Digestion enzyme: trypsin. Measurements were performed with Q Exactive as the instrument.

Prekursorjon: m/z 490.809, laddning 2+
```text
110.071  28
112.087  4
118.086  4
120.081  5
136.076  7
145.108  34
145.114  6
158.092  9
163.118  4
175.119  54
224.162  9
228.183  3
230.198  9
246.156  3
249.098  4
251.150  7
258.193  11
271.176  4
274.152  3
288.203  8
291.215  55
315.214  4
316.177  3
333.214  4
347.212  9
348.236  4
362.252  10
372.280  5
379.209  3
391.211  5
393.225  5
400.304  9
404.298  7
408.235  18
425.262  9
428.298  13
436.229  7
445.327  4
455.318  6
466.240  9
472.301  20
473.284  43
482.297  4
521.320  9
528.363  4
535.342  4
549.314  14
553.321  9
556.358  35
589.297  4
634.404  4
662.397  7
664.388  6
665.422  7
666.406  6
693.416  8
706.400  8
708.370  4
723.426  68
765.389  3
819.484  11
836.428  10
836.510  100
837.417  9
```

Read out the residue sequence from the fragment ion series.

The precursor's neutral mass is 979.603 Da, given m/z 490.809 and charge 2+.

y ladder, read from the C-terminal end, beginning with water plus a proton (19.018):
y1 175.119: +156.101 = R
y2 288.203: +113.084 = L/I
y3 425.262: +137.059 = H
y4 553.321: +128.059 = Q
y5 666.406: +113.085 = L/I
y6 723.426: +57.020 = G
Final y -> MH+: 257.18 = L/I with the terminal +144.10

For the b series, read from the N-terminus and start from a proton (1.007):
b1 258.193: +257.186 = L/I with the terminal +144.10
b2 315.214: +57.021 = G
b3 428.298: +113.084 = L/I
b4 556.358: +128.060 = Q
b5 693.416: +137.058 = H
Last b ion to whole peptide (MH+, less water): 269.18 = a gap that fits L/I + R (order open)

The peptide in the match is [iTRAQ4plex]-LGLQHLR, at 979.605 Da by calculation. These steps cannot tell L from I.

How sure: very high, 99%
Fragment annotation: [(175.119, "y1"), (288.203, "y2"), (425.262, "y3"), (553.321, "y4"), (666.406, "y5"), (723.426, "y6"), (258.193, "b1"), (315.214, "b2"), (428.298, "b3"), (556.358, "b4"), (693.416, "b5"), (347.212, "b5^2"), (158.092, "y1-NH3"), (271.176, "y2-NH3"), (408.235, "y3-NH3"), (706.400, "y6-NH3"), (230.198, "a1"), (400.304, "a3"), (528.363, "a4"), (665.422, "a5"), (482.297, "p-NH3^2"), (251.150, "HL internal"), (379.209, "LQH internal"), (436.229, "GLQH internal"), (110.071, "imm. H"), (112.087, "imm. R-NH3"), (145.108, "intact tag")]